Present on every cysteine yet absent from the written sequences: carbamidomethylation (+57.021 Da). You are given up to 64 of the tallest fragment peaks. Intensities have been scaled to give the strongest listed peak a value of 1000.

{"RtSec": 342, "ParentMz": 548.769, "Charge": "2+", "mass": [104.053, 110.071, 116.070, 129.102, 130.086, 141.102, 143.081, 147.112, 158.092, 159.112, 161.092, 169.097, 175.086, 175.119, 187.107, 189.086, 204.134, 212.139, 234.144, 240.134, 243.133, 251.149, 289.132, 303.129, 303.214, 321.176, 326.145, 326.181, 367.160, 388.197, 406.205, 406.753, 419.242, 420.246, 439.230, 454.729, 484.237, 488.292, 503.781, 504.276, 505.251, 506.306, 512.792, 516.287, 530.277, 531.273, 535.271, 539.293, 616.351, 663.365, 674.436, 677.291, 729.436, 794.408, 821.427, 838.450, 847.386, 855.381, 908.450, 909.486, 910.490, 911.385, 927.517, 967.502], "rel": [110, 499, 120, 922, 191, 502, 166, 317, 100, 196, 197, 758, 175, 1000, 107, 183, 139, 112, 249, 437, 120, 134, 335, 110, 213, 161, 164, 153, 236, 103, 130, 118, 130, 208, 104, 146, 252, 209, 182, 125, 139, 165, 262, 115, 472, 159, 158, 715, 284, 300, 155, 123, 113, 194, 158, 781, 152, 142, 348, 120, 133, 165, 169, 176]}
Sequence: STNMKDVSSK
Reliability: almost certain
Formula: C43H77N13O18S
Calculated mass: 1095.5230 Da
Matched intensity: 26%
Backbone bonds with an ion: 9 of 9
Taxon: Homo sapiens
Explained peaks: {"y1": 147.11, "y2": 234.14, "y3": 321.18, "y4": 420.25, "y5": 535.27, "y6": 663.37, "y7": 794.41, "y8": 908.45, "y8^2": 454.73, "y9^2": 505.25, "b2": 189.09, "b3": 303.13, "b6": 677.29, "y1-H2O": 129.10, "y1-NH3": 130.09, "a2": 161.09, "imm. M": 104.05}

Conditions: Source species: Homo sapiens. The protease here was trypsin. How were the spectra acquired? On Q Exactive, using HCD.